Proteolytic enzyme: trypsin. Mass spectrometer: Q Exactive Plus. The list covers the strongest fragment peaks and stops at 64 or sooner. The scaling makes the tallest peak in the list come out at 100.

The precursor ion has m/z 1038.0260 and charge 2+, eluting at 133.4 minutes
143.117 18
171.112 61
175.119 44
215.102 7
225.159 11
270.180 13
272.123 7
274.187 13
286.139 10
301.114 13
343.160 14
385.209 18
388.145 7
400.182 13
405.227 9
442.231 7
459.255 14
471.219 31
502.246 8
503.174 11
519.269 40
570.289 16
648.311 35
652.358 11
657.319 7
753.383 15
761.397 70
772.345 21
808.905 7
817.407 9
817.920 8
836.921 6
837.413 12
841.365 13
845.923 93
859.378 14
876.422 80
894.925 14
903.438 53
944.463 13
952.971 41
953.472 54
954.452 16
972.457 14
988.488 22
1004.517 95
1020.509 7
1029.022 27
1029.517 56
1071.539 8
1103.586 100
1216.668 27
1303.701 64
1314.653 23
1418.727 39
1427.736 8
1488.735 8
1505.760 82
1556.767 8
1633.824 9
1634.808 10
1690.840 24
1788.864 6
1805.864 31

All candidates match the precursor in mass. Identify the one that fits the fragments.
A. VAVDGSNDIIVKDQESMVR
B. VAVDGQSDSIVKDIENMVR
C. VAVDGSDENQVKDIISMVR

B: VAVDGQSDSIVKDIENMVR.

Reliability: 0.99
Fragment ions: 143.12 is a2 | 171.11 is b2 | 175.12 is y1 | 215.10 is internal VD | 270.18 is b3 | 272.12 is internal VDG | 274.19 is y2 | 286.14 is internal AVD | 301.11 is internal DGQ | 343.16 is internal AVDG | 385.21 is b4 | 388.15 is internal DGQS | 400.18 is internal VDGQ | 405.23 is y3 | 442.23 is b5 | 502.25 is y4-NH3 | 519.27 is y4 | 570.29 is b6 | 648.31 is y5 | 652.36 is y11++ | 657.32 is b7 | 753.38 is y13++ | 761.40 is y6 | 772.35 is b8 | 808.91 is y14-NH3++ | 817.41 is y14++ | 836.92 is y15-H2O++ | 837.41 is y15-NH3++ | 841.37 is b9-H2O | 845.92 is y15++ | 859.38 is b9 | 876.42 is y7 | 894.93 is y16-NH3++ | 903.44 is y16++ | 944.46 is y17-NH3++ | 952.97 is y17++ | 953.47 is y17++ M+1 | 954.45 is b10-H2O | 972.46 is b10 | 988.49 is y18++ | 1004.52 is y8 | 1029.02 is prec-H2O++ | 1029.52 is prec-NH3++ | 1103.59 is y9 | 1216.67 is y10 | 1303.70 is y11 | 1314.65 is b13 | 1418.73 is y12 | 1427.74 is b14 | 1488.74 is y13-NH3 | 1505.76 is y13 | 1556.77 is b15 | 1633.82 is y14 | 1690.84 is y15 | 1805.86 is y16